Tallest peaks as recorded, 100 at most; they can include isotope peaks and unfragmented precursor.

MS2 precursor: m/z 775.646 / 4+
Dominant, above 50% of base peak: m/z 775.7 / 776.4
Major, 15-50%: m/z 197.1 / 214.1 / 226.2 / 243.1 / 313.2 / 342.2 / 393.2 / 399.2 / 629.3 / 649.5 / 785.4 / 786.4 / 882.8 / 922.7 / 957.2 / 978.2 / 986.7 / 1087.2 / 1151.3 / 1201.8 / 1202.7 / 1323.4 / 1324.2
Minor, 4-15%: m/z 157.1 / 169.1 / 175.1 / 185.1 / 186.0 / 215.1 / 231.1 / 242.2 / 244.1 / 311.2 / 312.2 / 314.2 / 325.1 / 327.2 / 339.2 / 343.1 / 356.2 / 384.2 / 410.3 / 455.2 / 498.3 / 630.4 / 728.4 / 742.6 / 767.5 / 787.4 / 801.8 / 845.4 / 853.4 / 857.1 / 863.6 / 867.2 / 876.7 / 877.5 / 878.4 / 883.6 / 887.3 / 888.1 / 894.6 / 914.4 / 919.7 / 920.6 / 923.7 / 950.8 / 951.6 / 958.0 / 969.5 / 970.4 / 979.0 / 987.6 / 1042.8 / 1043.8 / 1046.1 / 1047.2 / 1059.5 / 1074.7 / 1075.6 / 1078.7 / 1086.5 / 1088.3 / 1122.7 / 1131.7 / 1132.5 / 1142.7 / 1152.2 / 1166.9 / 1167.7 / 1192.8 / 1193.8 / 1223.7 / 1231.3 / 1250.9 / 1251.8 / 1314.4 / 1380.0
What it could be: {"VNQIGSVTESIQACKLAQSNGWGVMVSHR": 0.99}
Formula: C131H215N41O42S2
Calculated mass: 3098.5390 Da
Backbone bonds with an ion: 16 of 28
Protein: Beta-enolase (ENO3, P13929)
Residues the ladder does not order: V1-N2, G5-V7, S10-I11, C14-W22
Fragment ions: 342.2 b3 | 1201.8 y22^2 | 882.8 y25^3 | 214.1 b2 | 785.4 y7 | 1323.4 y25^2 | 1151.3 y21^2 | 629.3 y5 | 986.7 y18^2 | 399.2 y3 | 393.2 y7^2 | 786.4 y7 M+1 | 922.7 y17^2 | 197.1 b2-17 | 1086.5 y20^2 | 801.8 y22^3 | 887.3 y16^2 | 498.3 y4 | 325.1 b3-17 | 175.1 y1 | 728.4 y6 | 1380.0 y26^2 | 630.4 y5 M+1 | 312.2 y2 | 455.2 b4

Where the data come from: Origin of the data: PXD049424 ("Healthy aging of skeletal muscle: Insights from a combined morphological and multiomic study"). Source species: Homo sapiens. Sample details: material: skeletal muscle biopsy; clinical group: healthy (no neuromuscular disorder); extract: whole tissue protein lysate, tryptic digest. Proteins were subjected to digestion with trypsin. Tandem mass spectra were obtained on Orbitrap Fusion Lumos by means of HCD fragmentation. The fragment scans are low resolution (about ±0.5 m/z).